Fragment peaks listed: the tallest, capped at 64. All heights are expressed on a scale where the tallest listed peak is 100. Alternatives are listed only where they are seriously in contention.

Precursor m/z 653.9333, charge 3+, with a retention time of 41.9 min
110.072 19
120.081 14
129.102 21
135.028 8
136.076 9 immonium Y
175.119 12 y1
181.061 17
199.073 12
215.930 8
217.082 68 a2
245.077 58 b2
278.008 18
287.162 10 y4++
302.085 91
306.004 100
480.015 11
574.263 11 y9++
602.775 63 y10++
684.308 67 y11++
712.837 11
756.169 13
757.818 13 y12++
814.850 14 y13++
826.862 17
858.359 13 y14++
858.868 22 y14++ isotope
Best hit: DESNM(ox)YGGSEWDQNRR
P(correct): 0.99
Molecular formula: C78H114N26O32S; Monoisotopic mass: 1958.7813 Da; Mass error: -1.7 ppm; Share of listed intensity explained: 50%; Residues whose order the peaks leave open: D1-E2, G8-D12, Q13-R15

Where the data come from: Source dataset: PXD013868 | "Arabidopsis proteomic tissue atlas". This one is from Arabidopsis thaliana. The proteins underwent trypsin digestion. Instrument used: Q Exactive HF. Fragmentation used: HCD.